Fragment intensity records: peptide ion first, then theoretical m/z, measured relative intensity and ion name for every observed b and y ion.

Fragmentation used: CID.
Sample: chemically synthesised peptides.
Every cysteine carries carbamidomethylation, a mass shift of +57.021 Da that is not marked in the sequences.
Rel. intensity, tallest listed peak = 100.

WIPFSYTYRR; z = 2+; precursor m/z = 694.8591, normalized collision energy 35
300.1707	2	b2
423.2169	1	y6++
545.2775	100	y8++
595.3311	1	y4
601.8195	5	y9++
758.3944	2	y5
845.4265	2	y6
992.4948	1	y7
1089.5476	16	y8
1214.5994	6	b9

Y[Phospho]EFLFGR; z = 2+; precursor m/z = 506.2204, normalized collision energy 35
175.1190	2	y1
232.1404	52	y2
373.0795	70	b2
379.2088	100	y3
492.2929	60	y4
520.1479	36	b3
633.2320	57	b4
639.3613	90	y5
768.4039	1	y6
780.3004	51	b5
837.3219	4	b6

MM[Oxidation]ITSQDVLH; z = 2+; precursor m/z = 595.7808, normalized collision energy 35
269.1608	5	y2
279.0832	44	b2
306.1610	1	y5++
368.2292	6	y3
392.1672	32	b3
456.7429	3	y8++
483.2562	10	y4
493.2149	26	b4
530.2606	19	y9++
580.2469	11	b5
611.3148	7	y5
698.3468	37	y6
708.3055	3	b6
799.3945	79	y7
823.3325	5	b7
912.4785	100	y8
922.4009	3	b8
1035.4850	6	b9
1059.5139	4	y9

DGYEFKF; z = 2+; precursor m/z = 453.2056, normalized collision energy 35
166.0863	92	y1
173.0557	10	b2
294.1812	38	y2
336.1190	13	b3
367.1814	23	y5++
370.6661	9	b6++
395.6921	8	y6++
441.2496	100	y3
465.1616	26	b4
570.2922	89	y4
612.2300	46	b5
733.3555	13	y5
740.3250	71	b6
790.3770	11	y6

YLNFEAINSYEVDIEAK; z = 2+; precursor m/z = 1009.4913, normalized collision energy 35
347.1925	10	y3
391.1976	8	b3
460.2766	10	y4
483.7426	2	y8++
538.2660	8	b4
575.3035	30	y5
584.2800	3	y10++
640.8221	2	y11++
667.3086	12	b5
674.3719	22	y6
676.3406	8	y12++
738.3457	17	b6
740.8619	8	y13++
803.4146	49	y7
814.3961	10	y14++
851.4298	22	b7
871.4176	12	y15++
965.4727	23	b8
966.4778	49	y8
1052.5048	9	b9
1053.5099	42	y9
1167.5529	100	y10
1215.5681	16	b10
1280.6368	43	y11
1344.6107	9	b11
1351.6740	49	y12
1443.6791	14	b12
1480.7166	26	y13
1558.7061	7	b13
1627.7850	8	y14
1671.7900	12	b14
1741.8279	2	y15
1800.8326	6	b15
1854.9120	5	y16
1871.8698	3	b16

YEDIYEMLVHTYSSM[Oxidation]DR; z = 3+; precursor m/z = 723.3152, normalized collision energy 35
293.1132	10	b2
408.1401	13	b3
506.7113	4	y8++
521.2242	5	b4
524.2133	2	y4
556.2455	3	y9++
611.2454	8	y5
612.7875	6	y10++
647.2946	3	b10++
678.3077	9	y11++
684.2875	4	b5
697.8185	2	b11++
742.8290	14	y12++
774.3087	3	y6
779.3502	2	b12++
813.3301	2	b6
824.3607	69	y13++
875.3564	3	y7
880.9028	15	y14++
938.4162	100	y15++
939.8998	19	b15++
944.3706	1	b7
1002.9375	8	y16++
1012.4153	3	y8
1057.4547	1	b8
1156.5231	2	b9

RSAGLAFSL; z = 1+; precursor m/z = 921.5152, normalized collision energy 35
315.1775	7	b3
366.2024	2	y3
372.1990	11	b4
437.2395	1	y4
485.2831	12	b5
556.3202	21	b6
607.3450	2	y6
678.3821	4	y7
703.3886	42	b7
765.4141	8	y8
790.4206	100	b8

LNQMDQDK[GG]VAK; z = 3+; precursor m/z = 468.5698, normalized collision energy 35
147.1128	11	y1
159.1128	1	y3++
218.1499	17	y2
228.1343	25	b2
280.1818	8	y4++
317.2183	24	y3
337.6952	7	y5++
356.1928	16	b3
401.7245	43	y6++
459.2380	30	y7++
487.2333	14	b4
524.7582	41	y8++
544.2455	6	b8++
559.3562	18	y4
588.7875	76	y9++
593.7797	5	b9++
602.2603	28	b5
629.2982	14	b10++
645.8090	100	y10++
674.3832	22	y5
730.3188	3	b6
802.4418	3	y6
845.3458	4	b7
917.4687	3	y7
1048.5092	1	y8

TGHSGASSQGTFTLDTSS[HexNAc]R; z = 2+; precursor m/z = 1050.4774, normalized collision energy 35
383.1674	2	b4
440.1888	2	b5
511.2259	8	b6
598.2579	6	b7
653.3101	7	y4
685.2900	7	b8
708.3361	1	y11++
724.3260	2	b15++
795.3681	8	y13++
813.3486	37	b9
870.3701	100	b10
963.4216	2	b18++
971.4177	46	b11
982.4688	11	y7
999.9536	4	y18++
1118.4861	10	b12
1129.5371	7	y8
1219.5338	6	b13
1230.5848	2	y9
1287.6063	14	y10
1332.6179	5	b14
1415.6649	4	y11
1447.6448	26	b15
1502.6969	7	y12
1589.7289	8	y13
1635.7245	1	b17
1660.7660	2	y14
1717.7875	2	y15
1804.8196	5	y16